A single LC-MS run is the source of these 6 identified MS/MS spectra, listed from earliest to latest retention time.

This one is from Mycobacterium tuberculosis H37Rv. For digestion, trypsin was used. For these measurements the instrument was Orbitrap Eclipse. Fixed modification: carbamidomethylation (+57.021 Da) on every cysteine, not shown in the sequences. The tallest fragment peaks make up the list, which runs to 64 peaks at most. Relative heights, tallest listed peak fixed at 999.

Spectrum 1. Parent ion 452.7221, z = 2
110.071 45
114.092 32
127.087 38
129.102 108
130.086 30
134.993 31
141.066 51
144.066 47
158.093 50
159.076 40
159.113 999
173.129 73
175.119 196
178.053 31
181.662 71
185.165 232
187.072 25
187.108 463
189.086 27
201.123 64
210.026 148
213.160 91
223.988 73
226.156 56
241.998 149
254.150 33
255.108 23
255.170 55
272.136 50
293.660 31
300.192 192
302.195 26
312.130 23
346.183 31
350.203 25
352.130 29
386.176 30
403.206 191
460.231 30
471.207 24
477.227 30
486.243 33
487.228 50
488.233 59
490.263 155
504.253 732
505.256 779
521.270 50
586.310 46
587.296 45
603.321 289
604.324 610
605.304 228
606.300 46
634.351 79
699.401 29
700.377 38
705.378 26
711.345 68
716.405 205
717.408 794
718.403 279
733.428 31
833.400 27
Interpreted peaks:
| m/z | ion |
|---|---|
| 175.119 | y1 |
| 490.263 | y4 |
| 158.093 | y1-NH3 |
| 159.076 | a2 |
| 833.400 | y7 |
| 187.072 | b2 |
Potential peptides:
1) ADIDSVER (prob. 90%)
Probably co-isolated: SVLVTGGNR/2 at m/z 451.76, with b2 187.108, b3 300.192, y3 346.183, y4 403.206, y5 504.253, y6 603.321, y7 716.405

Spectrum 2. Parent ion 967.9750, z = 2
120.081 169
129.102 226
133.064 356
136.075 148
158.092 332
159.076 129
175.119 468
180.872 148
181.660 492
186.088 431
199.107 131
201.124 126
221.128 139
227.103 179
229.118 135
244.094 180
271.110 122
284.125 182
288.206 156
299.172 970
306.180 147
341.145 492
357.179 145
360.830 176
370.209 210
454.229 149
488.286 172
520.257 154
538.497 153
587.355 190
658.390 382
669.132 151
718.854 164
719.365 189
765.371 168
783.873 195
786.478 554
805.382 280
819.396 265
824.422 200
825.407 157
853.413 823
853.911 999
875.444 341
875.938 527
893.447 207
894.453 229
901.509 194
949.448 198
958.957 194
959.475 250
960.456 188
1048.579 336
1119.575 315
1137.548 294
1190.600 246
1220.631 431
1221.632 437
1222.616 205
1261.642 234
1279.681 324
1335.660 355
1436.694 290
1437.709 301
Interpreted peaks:
| m/z | ion |
|---|---|
| 299.172 | b3 |
| 786.478 | y7 |
| 875.938 | y16²⁺ M+1 |
| 175.119 | y1 |
| 1221.632 | y11 M+1 |
| 186.088 | b2 |
| 1220.631 | y11 |
| 658.390 | y6 |
| 1335.660 | y12 |
| 875.444 | y16²⁺ |
| 1048.579 | y9 |
| 158.092 | a2 |
| 1437.709 | y13 M+1 |
| 1436.694 | y13 |
| 959.475 | parent-NH3²⁺ |
| 370.209 | b4 |
| 901.509 | y8 |
| 958.957 | parent-H2O²⁺ |
| 587.355 | y5 |
| 488.286 | y4 |
| 120.081 | immonium F |
| 718.854 | y13²⁺ |
| 288.206 | y2 |
Potential peptides:
1) NALAETDGDFDKAVEALR (prob. 99%)

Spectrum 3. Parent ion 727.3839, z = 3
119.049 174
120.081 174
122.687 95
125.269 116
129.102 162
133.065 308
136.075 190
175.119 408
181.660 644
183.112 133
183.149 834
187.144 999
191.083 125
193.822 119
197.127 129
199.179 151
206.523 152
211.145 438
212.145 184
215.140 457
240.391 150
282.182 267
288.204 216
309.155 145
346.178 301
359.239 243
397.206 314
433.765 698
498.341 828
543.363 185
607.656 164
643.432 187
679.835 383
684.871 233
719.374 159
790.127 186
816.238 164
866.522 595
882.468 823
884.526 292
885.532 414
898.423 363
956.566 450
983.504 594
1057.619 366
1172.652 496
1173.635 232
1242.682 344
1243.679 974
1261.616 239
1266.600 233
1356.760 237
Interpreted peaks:
| m/z | ion |
|---|---|
| 187.144 | a2 |
| 498.341 | y4 |
| 882.468 | y16²⁺ |
| 433.765 | y7²⁺ |
| 866.522 | y7 |
| 983.504 | y18²⁺ |
| 215.140 | b2 |
| 175.119 | y1 |
| 397.206 | int. PEAV |
| 346.178 | b3 |
| 288.204 | y2 |
| 197.127 | b2-H2O |
Potential peptides:
1) TIMAPEAVGESLDPRDPLLR (prob. 90%)

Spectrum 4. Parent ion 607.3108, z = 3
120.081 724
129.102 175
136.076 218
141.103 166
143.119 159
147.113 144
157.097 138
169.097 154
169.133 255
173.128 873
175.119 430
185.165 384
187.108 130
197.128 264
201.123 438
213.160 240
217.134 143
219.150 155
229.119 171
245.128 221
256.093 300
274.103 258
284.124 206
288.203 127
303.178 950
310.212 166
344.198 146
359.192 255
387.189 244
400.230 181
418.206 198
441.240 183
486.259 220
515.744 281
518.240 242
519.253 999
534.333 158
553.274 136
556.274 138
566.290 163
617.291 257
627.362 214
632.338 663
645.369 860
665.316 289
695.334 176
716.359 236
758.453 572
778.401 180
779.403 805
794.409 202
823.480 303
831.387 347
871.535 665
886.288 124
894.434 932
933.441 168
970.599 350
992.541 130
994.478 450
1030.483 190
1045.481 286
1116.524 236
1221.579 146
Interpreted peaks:
| m/z | ion |
|---|---|
| 519.253 | y4 |
| 303.178 | y2 |
| 894.434 | y7 |
| 779.403 | y6 |
| 120.081 | immonium F |
| 632.338 | y5 |
| 175.119 | y1 |
| 256.093 | b3-H2O |
| 274.103 | b3 |
| 359.192 | a4 |
| 387.189 | b4 |
| 486.259 | b5 |
| 418.206 | y3 |
| 1221.579 | y11 |
Potential peptides:
1) GTDIVLGGNVDFLTDQR (prob. 99%)
Probably co-isolated: FPVLLGGAALTR/2 at m/z 607.87, with b2 245.128, b3 344.198, y7 645.369, y8 758.453, y9 871.535

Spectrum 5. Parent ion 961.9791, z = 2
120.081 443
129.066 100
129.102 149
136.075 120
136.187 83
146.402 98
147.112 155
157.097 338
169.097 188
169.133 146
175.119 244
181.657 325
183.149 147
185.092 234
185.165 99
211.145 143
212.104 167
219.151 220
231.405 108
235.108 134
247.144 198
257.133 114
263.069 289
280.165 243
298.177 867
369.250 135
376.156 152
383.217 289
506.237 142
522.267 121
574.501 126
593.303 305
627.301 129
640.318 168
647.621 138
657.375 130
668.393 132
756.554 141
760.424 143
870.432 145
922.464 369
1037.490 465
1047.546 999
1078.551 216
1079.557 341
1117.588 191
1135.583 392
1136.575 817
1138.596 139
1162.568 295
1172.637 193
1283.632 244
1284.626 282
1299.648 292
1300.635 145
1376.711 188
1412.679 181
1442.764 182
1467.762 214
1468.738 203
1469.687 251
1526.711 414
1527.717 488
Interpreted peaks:
| m/z | ion |
|---|---|
| 298.177 | b3 |
| 1527.717 | y14 M+1 |
| 1037.490 | y9 |
| 120.081 | immonium F |
| 1526.711 | y14 |
| 922.464 | y8 |
| 157.097 | a2 |
| 593.303 | y5 |
| 1284.626 | y11 M+1 |
| 1469.687 | y13 |
| 175.119 | y1 |
| 1283.632 | y11 |
| 280.165 | b3-H2O |
| 185.092 | b2 |
| 1412.679 | y12 |
| 522.267 | y4 |
| 136.075 | immonium Y |
Potential peptides:
1) SPLVGGEFVDLTDAYSPR (prob. 99%)

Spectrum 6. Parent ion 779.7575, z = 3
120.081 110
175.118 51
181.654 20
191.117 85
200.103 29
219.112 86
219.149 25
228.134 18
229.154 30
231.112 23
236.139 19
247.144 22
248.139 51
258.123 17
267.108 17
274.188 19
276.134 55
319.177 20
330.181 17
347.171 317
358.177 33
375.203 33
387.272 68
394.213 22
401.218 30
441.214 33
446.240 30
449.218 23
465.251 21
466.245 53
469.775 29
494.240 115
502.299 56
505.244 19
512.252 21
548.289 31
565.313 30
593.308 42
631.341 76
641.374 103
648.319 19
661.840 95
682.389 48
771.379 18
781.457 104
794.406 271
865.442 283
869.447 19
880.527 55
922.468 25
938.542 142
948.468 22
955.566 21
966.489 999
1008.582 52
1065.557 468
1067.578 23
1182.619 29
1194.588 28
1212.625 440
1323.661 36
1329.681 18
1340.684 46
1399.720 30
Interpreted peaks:
| m/z | ion |
|---|---|
| 938.542 | y10 |
| 120.081 | immonium F |
| 781.457 | b7 |
| 641.374 | y7 |
| 880.527 | b8 |
| 1008.582 | b9 |
| 175.118 | y1 |
| 682.389 | b6 |
| 1399.720 | b12 |
| 565.313 | b5-H2O |
| 469.775 | y10²⁺ |
| 1182.619 | y12 |
| 1067.578 | y11 |
| 1329.681 | y13 |
Potential peptides:
1) RLDTPVVVQFDEPSLPAALGGR (prob. 90%)
Probably co-isolated: FAQFVTAYEDIVR/2 at m/z 779.90, with b2 219.112, y2 274.188, b3 347.171, y3 387.272, b4 494.240, y4 502.299, b5 593.308, y5 631.341, y6 794.406, y7 865.442, y8 966.489, y9 1065.557, y10 1212.625, y11 1340.684